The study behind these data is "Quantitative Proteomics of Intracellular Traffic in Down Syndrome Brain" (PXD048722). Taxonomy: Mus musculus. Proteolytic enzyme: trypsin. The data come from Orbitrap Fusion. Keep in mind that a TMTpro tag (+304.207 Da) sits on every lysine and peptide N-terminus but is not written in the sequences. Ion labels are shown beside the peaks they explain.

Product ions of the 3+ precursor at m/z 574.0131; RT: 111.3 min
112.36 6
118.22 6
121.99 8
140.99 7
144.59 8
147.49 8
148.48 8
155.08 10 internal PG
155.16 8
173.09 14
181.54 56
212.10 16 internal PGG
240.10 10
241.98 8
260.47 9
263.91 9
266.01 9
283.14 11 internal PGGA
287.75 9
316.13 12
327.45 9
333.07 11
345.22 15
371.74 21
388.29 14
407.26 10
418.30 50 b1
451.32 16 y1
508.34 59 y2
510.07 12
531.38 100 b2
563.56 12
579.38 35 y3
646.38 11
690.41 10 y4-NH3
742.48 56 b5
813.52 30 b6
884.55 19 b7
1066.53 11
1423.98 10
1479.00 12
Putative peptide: ILPGGAAEQAGK
Confidence: 0.99
Mods: only the fixed ones
Molecular formula: C64[13C]14H132N16[15N]4O22
Precursor mass error: -0.1 ppm
Bonds covered: 8 of 11
Source protein: Protein bassoon (Bsn, O88737)
Position in protein: 3915-3926
Taxon: Mus musculus
Neutral mass: 1719.017 Da
Residues the ladder does not order: P3-G5, E8-Q9